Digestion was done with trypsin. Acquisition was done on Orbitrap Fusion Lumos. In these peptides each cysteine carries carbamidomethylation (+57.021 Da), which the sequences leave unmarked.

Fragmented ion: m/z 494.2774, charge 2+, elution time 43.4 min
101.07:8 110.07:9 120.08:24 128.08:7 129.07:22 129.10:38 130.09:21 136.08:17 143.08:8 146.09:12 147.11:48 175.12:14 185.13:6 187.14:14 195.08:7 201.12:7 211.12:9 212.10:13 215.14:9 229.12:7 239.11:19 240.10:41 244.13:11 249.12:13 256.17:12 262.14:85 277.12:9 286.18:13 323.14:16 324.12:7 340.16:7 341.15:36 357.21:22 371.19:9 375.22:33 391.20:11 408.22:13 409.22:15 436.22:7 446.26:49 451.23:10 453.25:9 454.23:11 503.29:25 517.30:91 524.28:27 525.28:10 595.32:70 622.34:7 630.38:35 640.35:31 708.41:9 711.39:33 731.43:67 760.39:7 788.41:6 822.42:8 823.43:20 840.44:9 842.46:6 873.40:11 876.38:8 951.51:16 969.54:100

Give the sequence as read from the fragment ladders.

The neutral mass of the precursor (m/z 494.2774, 2+) is 986.540 Da.

Series: y; read from: C-terminus; start: water plus a proton (19.018):
y1 147.11: +128.09 = K
y2 262.14: +115.03 = D
y3 375.22: +113.08 = L/I
y4 446.26: +71.04 = A
y5 517.30: +71.04 = A
y6 630.38: +113.08 = L/I
y7 731.43: +101.05 = T
Last y -> MH+ (whole peptide): 256.12 = a mass that would fit Q + Q

From these steps alone: [gap 256.12]TLAALDK. Read L as L or I.

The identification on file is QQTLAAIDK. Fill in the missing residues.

The gap of 256.12 is QQ, calculated 256.117.
The whole peptide comes to 986.540 Da, against 986.540 measured.

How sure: almost certain
What each peak is: 129.10 -> y_1-H2O | 130.09 -> y_1-NH3 | 143.08 -> internal AA | 147.11 -> y_1 | 185.13 -> internal LA | 187.14 -> internal TL-CO | 201.12 -> internal ID-CO | 215.14 -> internal TL | 229.12 -> internal ID | 239.11 -> b_2-H2O | 240.10 -> b_2-NH3 | 244.13 -> y_2-H2O | 256.17 -> internal LAA | 262.14 -> y_2 | 286.18 -> internal TLA | 340.16 -> b_3-H2O | 341.15 -> b_3-NH3 | 357.21 -> y_3-H2O | 371.19 -> internal AAID | 375.22 -> y_3 | 446.26 -> y_4 | 453.25 -> b_4-H2O | 454.23 -> b_4-NH3 | 517.30 -> y_5 | 524.28 -> b_5-H2O | 595.32 -> b_6-H2O | 630.38 -> y_6 | 708.41 -> b_7-H2O | 731.43 -> y_7 | 823.43 -> b_8-H2O | 842.46 -> y_8-NH3